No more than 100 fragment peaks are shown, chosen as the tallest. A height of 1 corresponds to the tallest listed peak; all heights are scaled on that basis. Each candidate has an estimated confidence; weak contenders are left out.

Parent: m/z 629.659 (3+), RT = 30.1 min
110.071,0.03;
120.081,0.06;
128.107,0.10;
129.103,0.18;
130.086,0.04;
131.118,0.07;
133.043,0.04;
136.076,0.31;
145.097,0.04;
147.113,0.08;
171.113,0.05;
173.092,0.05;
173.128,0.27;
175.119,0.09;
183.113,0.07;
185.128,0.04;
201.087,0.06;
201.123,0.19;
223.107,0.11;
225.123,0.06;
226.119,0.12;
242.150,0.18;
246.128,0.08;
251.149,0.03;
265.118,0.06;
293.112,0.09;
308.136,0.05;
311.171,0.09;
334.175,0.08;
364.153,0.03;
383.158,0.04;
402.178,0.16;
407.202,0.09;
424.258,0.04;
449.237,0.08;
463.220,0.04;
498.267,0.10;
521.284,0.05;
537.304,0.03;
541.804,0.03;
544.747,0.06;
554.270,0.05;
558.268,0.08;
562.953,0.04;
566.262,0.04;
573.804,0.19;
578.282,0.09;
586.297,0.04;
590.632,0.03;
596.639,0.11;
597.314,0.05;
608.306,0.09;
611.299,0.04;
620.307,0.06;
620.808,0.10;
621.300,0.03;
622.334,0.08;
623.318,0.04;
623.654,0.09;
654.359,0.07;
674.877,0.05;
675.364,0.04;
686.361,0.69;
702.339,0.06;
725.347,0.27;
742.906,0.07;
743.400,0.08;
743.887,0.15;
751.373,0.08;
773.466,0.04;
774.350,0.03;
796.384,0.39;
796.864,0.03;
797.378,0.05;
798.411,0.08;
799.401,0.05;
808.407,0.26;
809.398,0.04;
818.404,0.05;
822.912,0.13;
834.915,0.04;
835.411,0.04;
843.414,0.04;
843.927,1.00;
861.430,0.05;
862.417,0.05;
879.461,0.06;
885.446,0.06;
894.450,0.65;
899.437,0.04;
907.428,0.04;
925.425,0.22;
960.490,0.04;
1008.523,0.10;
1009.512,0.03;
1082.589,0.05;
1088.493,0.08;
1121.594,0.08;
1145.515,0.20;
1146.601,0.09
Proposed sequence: VTAEDLHLEKETAFQR
Confidence: 99%
PTMs: none
Monoisotopic mass: 1885.9534 Da
Explained intensity: 36%
Backbone bonds with an ion: 10 of 15
Neutral mass: 1885.955 Da
Order not shown by the fragments: D5-H7, E9-K10, A13-Q15
Marked peaks: 110.071 Imm-H, 120.081 Imm-F, 145.097 TA-CO internal, 173.092 TA internal, 173.128 a2, 175.119 y1, 183.113 b2-H2O, 201.087 AE internal, 201.123 b2, 251.149 LH internal, 521.284 y4, 562.953 y14^3, 596.639 y15^3, 611.299 b6-H2O, 622.334 y5, 623.654 precursor-H2O^3, 743.887 y12^2, 751.373 y6, 799.401 y13-H2O^2, 808.407 y13^2, 834.915 y14-H2O^2, 835.411 y14-NH3^2, 843.927 y14^2, 879.461 b8, 885.446 y15-H2O^2, 894.450 y15^2, 1121.594 y9

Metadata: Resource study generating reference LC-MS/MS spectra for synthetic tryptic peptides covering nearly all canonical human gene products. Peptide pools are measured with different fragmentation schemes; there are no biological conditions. The technique used to fragment the peptides was HCD. Origin: chemical peptide synthesis.